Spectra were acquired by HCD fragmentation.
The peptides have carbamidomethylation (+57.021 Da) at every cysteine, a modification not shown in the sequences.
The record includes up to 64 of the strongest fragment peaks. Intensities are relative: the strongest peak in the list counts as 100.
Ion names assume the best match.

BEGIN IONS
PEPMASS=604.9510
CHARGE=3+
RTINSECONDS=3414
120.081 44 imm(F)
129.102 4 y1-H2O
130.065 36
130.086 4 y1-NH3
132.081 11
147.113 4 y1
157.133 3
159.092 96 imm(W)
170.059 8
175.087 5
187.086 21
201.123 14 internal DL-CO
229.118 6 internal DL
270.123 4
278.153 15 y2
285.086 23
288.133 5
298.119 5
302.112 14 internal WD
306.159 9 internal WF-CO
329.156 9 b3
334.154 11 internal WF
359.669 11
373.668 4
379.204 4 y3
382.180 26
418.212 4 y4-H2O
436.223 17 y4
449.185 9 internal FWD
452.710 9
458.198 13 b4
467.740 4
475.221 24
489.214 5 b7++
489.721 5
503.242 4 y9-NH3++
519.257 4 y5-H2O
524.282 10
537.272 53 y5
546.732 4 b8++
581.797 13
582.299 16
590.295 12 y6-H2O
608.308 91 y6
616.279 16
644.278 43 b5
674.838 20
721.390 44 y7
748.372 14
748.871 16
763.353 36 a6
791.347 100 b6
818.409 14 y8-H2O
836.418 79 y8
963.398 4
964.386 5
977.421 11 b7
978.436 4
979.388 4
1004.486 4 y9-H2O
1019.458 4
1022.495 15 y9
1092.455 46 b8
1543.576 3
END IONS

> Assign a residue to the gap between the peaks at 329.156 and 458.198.
The residue matching the gap of 129.042 is glutamate (E), residue mass 129.043.

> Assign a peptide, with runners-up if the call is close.
GDREWFWDLATGTMK
Confidence: secure